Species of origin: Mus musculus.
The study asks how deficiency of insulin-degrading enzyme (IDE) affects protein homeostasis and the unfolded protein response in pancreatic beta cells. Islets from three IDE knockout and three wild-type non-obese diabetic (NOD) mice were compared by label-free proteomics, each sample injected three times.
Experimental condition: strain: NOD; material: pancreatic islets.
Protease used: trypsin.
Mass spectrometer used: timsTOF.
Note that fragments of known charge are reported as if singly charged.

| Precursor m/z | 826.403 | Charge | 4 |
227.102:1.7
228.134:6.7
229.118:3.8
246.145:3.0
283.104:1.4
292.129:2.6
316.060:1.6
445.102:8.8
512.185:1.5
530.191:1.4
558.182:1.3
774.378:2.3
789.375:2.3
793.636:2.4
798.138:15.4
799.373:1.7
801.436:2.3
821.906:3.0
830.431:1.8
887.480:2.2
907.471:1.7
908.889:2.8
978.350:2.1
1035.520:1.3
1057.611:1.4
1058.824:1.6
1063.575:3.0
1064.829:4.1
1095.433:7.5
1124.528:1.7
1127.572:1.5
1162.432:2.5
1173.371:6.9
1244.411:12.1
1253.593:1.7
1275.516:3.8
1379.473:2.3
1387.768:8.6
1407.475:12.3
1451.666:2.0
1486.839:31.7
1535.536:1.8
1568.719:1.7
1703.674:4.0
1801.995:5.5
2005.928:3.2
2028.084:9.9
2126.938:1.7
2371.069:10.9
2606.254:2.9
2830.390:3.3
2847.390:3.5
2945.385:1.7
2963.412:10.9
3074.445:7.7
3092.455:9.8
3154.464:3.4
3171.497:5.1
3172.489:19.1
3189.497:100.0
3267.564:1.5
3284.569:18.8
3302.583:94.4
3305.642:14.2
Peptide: IPEDEIWQPEPESLDVPARPITSTFLER, carrying a calcium ion in place of two protons (+37.947 Da) at an undetermined site
Conf.: 40%
Also possible: none of these, 60%
Precursor neutral mass: 3301.583 Da
Peak labels: internal PE (227.102); internal LD (229.118); y14^2 (801.436); prec-H2O^4 (821.906); y9 (1063.575); b10 (1275.516); y12 (1387.768); y13 (1486.839); y16 (1801.995); y18 (2028.084); y22 (2606.254); y24-H2O (2830.390); y25-H2O (2945.385); y25 (2963.412); y26-H2O (3074.445); y26 (3092.455); y27-H2O (3171.497); y27-NH3 (3172.489); y27 (3189.497); prec (3302.583)